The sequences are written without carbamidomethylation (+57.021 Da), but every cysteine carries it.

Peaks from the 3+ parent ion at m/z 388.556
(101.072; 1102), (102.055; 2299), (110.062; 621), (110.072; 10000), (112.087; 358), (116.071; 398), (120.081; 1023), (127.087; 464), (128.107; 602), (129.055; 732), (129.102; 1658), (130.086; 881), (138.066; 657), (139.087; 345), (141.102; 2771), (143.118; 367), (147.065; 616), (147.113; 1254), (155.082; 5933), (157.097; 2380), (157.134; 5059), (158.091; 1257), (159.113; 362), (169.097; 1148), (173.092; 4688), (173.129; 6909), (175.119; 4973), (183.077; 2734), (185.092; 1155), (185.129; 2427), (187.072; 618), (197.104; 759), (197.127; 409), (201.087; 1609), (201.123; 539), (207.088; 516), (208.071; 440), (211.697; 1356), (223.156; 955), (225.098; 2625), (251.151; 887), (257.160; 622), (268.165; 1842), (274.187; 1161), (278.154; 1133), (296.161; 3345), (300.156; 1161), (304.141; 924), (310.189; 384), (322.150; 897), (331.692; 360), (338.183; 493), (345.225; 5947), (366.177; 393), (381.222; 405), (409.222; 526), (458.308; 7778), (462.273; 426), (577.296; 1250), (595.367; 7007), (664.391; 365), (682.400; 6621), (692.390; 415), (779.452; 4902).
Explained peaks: 102.055 = a1+, 110.072 = imm(H), 112.087 = imm(R-NH3), 141.102 = internal AP-CO, 157.097 = internal PS-CO, 157.134 = internal AL-CO, 158.091 = y1-NH3+, 169.097 = internal AP, 173.092 = a2+, 175.119 = y1+, 183.077 = b2-H2O+, 185.092 = internal PS, 185.129 = internal AL, 197.104 = internal SH-CO, 201.087 = b2+, 207.088 = internal SH-H2O, 223.156 = internal HL-CO, 225.098 = internal SH, 251.151 = internal HL, 257.160 = y2-NH3+, 274.187 = y2+, 296.161 = b3-H2O+, 304.141 = internal PSH-H2O, 322.150 = internal PSH, 338.183 = internal SHL, 345.225 = y3+, 381.222 = y7-H2O++, 409.222 = internal SHLA, 458.308 = y4+, 595.367 = y5+, 664.391 = y6-H2O+, 682.400 = y6+, 779.452 = y7+
Proposed peptide: EALAPSHLAVR
Confidence: almost certain
Not ruled out: none close
Mods: none
Molecular formula: C51H86N16O15
Theoretical neutral mass: 1162.6459 Da
Matched intensity: 72%
Backbone bonds with an ion: 8 of 10
Source protein: BolA family transcriptional regulator (H16_A1515, Q0KBH4)
Order not shown by the fragments: E1-A2, L3-A4

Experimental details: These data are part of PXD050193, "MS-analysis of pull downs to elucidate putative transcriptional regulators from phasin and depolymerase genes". Sample: Cupriavidus necator H16. Sample details: strain: Re2058/pCB113 (derived from H16); material: promoter pull-down eluate from crude protein extract; medium: mineral salts medium with canola oil and urea; treatment: promoter DNA pull-down. Peptides were generated by digestion with trypsin. Instrument of acquisition: Q Exactive HF. Fragment m/z values are singly charged equivalents where a charge could be assigned, and as recorded otherwise.